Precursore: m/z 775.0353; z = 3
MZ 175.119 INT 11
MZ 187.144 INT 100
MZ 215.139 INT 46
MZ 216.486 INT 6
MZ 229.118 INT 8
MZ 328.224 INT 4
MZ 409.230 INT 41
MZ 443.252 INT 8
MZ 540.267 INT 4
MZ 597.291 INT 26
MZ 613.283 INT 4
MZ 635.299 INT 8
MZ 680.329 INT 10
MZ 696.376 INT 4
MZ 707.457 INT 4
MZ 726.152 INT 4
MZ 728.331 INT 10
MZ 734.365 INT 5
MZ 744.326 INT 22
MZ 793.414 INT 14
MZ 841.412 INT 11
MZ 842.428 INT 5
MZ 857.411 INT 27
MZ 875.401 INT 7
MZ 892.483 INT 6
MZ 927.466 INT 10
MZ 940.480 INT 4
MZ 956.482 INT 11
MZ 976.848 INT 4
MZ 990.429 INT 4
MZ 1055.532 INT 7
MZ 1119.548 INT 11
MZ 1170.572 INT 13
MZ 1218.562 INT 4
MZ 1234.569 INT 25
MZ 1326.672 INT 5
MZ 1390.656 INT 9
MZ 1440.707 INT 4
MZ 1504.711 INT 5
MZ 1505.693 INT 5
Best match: TIIDMSSANGVDYVIM(ox)GMPHR [high]
Molecular formula: C98H159N27O32S3; Mass error: +1.5 ppm; Explained intensity: 79%; Bonds covered: 15 of 20; Species: Mus musculus; Neutral mass: 2322.084 Da
Marked peaks:
  175.119 y1
  187.144 a2
  215.139 b2
  229.118 int(ID)
  328.224 b3
  409.230 y3
  443.252 b4
  540.267 y4
  597.291 y5
  680.329 y6-CH4SO
  744.326 y6
  793.414 y7-CH4SO
  857.411 y7
  875.401 y16^2+
  892.483 y8-CH4SO
  956.482 y8
  1119.548 y9
  1170.572 y10-CH4SO
  1234.569 y10
  1390.656 y12
  1440.707 y13-CH4SO
  1504.711 y13

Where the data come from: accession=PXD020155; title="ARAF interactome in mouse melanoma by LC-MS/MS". The origin of the sample is Mus musculus. Recorded for this sample: strain: NRAS-mutated mouse melanoma cells; material: cultured melanoma cells; medium: HAM F-12 with 10% fetal bovine serum; extract: anti-ARAF immunoprecipitation, on-bead tryptic digest. Cleaved with trypsin. Spectra from Q Exactive HF-X, fragmentation method HCD.